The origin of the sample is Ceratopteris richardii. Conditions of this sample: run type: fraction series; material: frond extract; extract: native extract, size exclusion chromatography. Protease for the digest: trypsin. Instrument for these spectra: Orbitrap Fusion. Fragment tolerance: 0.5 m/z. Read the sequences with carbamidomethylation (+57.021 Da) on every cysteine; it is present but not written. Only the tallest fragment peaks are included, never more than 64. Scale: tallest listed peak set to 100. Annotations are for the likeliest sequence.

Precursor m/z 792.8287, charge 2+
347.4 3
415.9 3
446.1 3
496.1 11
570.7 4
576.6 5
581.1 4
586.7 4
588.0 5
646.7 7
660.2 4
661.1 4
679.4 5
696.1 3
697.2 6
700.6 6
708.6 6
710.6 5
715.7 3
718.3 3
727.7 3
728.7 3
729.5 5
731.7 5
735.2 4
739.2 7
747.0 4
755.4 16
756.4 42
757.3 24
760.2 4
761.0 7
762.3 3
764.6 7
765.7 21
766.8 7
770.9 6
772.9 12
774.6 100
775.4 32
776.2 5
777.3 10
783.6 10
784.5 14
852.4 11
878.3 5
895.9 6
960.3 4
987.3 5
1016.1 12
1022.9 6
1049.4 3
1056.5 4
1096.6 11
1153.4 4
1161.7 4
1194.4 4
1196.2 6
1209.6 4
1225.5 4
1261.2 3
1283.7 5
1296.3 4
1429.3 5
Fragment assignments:
852.4: y7
1096.6: y9
1194.4: b11
1049.4: b10-NH3
783.6: p-H2O^2
Sequences that fit:
  AM[Oxidation]AAQDEFDAQDEK [90%]
Formula: C64H97N17O28S; Share of listed intensity explained: 7%; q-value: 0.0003; Source protein: Uncharacterized protein (KP509_05G083600, A0A8T2UNG4); Protein positions: 398-411; Species: Ceratopteris richardii; Precursor neutral mass: 1583.643 Da